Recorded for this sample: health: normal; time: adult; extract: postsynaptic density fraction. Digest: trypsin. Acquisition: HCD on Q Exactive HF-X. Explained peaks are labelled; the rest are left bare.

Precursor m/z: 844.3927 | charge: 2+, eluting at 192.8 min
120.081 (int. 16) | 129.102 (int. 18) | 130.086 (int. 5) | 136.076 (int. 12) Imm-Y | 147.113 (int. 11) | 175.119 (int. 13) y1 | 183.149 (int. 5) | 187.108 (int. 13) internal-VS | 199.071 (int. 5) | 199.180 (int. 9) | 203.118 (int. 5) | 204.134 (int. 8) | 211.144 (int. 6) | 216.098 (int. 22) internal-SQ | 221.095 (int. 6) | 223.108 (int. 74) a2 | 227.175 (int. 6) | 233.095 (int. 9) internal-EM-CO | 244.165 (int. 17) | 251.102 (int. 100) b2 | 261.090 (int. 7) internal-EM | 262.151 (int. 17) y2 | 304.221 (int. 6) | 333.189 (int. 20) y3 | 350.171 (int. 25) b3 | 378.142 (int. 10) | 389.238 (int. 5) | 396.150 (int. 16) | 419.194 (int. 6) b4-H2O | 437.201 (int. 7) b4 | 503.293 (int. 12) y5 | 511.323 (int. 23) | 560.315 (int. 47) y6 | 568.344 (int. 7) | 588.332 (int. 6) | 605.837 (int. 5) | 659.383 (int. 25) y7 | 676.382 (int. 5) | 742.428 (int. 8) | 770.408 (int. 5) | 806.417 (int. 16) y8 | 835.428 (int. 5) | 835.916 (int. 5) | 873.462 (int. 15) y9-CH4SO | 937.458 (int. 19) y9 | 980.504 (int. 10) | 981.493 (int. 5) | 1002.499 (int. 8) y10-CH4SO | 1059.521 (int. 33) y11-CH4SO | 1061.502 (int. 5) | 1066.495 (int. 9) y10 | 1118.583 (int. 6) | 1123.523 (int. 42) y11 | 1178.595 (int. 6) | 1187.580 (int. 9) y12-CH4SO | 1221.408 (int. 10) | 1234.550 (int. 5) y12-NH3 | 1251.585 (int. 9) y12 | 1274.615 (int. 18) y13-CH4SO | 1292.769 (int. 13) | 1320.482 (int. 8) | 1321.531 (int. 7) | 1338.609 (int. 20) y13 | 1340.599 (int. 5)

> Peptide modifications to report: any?
Yes. What should be reported: oxidation on M9.

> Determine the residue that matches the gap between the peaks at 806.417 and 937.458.
The gap is 131.041, which matches methionine (M), residue mass 131.040.

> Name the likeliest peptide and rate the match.
SYVSQGEMM(+15.99)VGGLASR (confidence 95%)

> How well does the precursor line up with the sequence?
The calculated m/z comes out at 844.3925, for an error of +0.2 ppm.

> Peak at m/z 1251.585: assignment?
At m/z 1251.585: y12, corresponding to the last 12 residues (QGEMMVGGLASR), charge 1+.